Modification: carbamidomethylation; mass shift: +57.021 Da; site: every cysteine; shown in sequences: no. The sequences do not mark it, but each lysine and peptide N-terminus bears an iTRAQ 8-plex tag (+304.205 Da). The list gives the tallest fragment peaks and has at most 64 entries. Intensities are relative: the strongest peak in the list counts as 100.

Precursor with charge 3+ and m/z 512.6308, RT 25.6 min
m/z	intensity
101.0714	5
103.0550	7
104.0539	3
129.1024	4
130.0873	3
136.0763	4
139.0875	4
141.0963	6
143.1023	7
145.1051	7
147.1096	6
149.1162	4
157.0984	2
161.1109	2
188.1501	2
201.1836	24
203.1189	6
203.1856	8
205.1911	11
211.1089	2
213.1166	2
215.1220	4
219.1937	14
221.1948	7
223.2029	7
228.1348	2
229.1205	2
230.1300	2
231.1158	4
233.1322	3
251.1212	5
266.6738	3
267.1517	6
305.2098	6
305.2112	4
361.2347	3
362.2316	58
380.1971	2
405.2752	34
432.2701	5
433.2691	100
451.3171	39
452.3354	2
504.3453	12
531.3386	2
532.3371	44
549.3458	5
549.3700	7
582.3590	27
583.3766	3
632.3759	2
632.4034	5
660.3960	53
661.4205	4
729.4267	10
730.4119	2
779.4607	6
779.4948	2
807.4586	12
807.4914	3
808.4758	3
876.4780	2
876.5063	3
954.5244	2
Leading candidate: GAVQFFMK - confident, 99%
PTMs: only the fixed ones | Formula: C58[13C]14H114N16[15N]2O16S | Calculated mass: 1534.8791 Da | Error: -5.6 ppm | Share of listed intensity explained: 64% | Cleavages seen: 7 of 7 | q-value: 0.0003 | Measured neutral mass: 1534.871 Da | Order not fixed by the main ion series: none
Matched peaks: {"immonium Q": 101.0714, "immonium M": 104.0539, "int VQ": 228.1348, "cleaved tag": 305.2112, "b1": 362.2316, "a2": 405.2752, "b2": 433.2691, "y1": 451.3171, "a3": 504.3453, "b3": 532.3371, "y2": 582.3590, "a4": 632.4034, "b4": 660.3960, "y3": 729.4267, "b5": 807.4586, "y4": 876.5063, "b6": 954.5244}

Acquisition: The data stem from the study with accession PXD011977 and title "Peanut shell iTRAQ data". The material is from Arachis hypogaea. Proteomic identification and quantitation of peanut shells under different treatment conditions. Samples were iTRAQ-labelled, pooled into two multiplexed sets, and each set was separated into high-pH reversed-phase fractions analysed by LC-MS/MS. Recorded for this sample: run type: fraction series; material: shell; extract: high-pH reversed-phase peptide fraction; itraq channels: mixed treatment conditions. Peptides were generated by digestion with trypsin. Run on TripleTOF 5600.